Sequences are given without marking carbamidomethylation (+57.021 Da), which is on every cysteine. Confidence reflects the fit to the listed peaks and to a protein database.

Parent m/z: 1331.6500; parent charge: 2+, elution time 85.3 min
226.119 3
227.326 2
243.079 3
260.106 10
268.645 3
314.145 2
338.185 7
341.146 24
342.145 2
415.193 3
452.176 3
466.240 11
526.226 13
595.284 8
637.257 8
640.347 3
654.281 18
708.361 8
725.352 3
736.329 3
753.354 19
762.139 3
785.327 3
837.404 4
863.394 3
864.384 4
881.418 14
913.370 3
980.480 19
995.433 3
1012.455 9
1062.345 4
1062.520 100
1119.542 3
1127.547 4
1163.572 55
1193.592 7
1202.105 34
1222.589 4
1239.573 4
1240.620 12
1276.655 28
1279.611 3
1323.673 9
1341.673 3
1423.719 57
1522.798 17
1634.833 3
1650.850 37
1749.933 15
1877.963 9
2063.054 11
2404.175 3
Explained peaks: int QP (226.119); b2-NH3 (243.079); b2 (260.106); int GQQ (314.145); y2 (338.185); int PGAD (341.146); y3 (466.240); int PGADGQ (526.226); y4 (595.284); y5 (708.361); b8 (785.327); y6 (837.404); b9 (913.370); b10-NH3 (995.433); b10 (1012.455); y8 (1062.520); y9 (1163.572); y21-NH3++ (1193.592); y21++ (1202.105); b12 (1239.573); y10 (1276.655); y11 (1423.719); y12 (1522.798); y13 (1650.850); y14 (1749.933); y15 (1877.963); y17 (2063.054)
Interpretation: MQPGADGQQVQVFLTPQELEQYR 99%
PTMs: none
Elemental formula: C116H180N32O38S
Precursor error: -0.1 ppm
Matched intensity: 76%
Bond coverage: 15 of 22
Protein: Transcription termination factor Rho (rho, Q1D9H4)
Position in protein: 137-159
Residues the ladder does not order: M1-Q2, P3-D6, G7-Q8, P16-Q17, Y22-R23

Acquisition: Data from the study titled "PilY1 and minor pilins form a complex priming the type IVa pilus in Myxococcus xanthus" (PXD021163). Biological source: Myxococcus xanthus DK 1622. Sample details: strain: DK1622 derivative. The proteins were cleaved with trypsin. The mass spectrometer was Q Exactive.